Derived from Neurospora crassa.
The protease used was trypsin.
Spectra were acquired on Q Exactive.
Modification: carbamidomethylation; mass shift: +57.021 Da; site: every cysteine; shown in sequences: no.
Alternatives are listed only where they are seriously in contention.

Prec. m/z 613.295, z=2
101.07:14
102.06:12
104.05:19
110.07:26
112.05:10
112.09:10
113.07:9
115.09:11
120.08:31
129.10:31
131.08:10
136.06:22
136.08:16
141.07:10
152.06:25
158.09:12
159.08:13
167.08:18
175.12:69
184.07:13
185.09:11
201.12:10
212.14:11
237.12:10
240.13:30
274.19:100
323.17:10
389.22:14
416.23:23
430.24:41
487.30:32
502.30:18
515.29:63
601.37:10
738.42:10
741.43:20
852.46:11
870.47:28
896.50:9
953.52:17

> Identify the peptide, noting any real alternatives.
GTVES(ph)AVLDVR
ID confidence: high

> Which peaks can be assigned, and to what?
102.06 [imm(E)], 112.09 [imm(R-NH3)], 131.08 [a2], 141.07 [b2-H2O], 158.09 [y1-NH3], 159.08 [b2], 175.12 [y1], 240.13 [b3-H2O], 274.19 [y2], 389.22 [y3], 502.30 [y4], 601.37 [y5], 741.43 [y7-H3PO4], 870.47 [y8-H3PO4]

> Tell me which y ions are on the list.
y1, y2, y3, y4 and y5.

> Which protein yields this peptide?
CorA family metal ion transporter (NCU11312, A7UWR3), residues 91 to 101.

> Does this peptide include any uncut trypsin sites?
No, none.

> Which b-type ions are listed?
b2.